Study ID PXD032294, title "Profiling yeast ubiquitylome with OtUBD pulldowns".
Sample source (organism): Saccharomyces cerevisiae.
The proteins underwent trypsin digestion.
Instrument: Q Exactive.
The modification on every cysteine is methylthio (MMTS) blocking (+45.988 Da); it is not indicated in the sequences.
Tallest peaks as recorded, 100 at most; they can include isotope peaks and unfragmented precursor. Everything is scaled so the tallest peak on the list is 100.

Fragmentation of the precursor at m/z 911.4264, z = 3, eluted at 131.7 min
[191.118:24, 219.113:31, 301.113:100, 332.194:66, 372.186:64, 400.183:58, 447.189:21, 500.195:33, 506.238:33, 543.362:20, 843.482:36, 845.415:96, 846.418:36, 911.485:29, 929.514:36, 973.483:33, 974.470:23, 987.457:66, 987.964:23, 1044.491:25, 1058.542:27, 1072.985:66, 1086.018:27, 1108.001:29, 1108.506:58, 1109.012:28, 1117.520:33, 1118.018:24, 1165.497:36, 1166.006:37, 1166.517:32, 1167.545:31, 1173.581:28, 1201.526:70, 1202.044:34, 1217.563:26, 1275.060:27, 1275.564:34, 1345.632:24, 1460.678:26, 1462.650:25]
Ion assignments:
506.238 → y4
845.415 → y7
973.483 → y8
1217.563 → y10
1345.632 → y11
1460.678 → y12
987.457 → y17(2+)
1117.520 → y19(2+)
301.113 → b3
400.183 → b4
1044.491 → b10
1108.506 → y19-H2O(2+)
372.186 → a4
447.189 → int. M(ox)LGE
846.418 → y7+i
987.964 → y17(2+)+i
1109.012 → y19-H2O(2+)+i
1118.018 → y19(2+)+i
Peptide: GENVVM(ox)LGEVDIDKEDQPLEAMER
Estimated probability: 0.90
Molecular formula: C113H186N30O44S2 | Theoretical neutral mass: 2731.2681 Da | Error: -3.9 ppm | From protein: LSM1-LSM7 complex subunit LSM1 (LSM1, P47017) | Position in protein: 106-129 | Taxon: Saccharomyces cerevisiae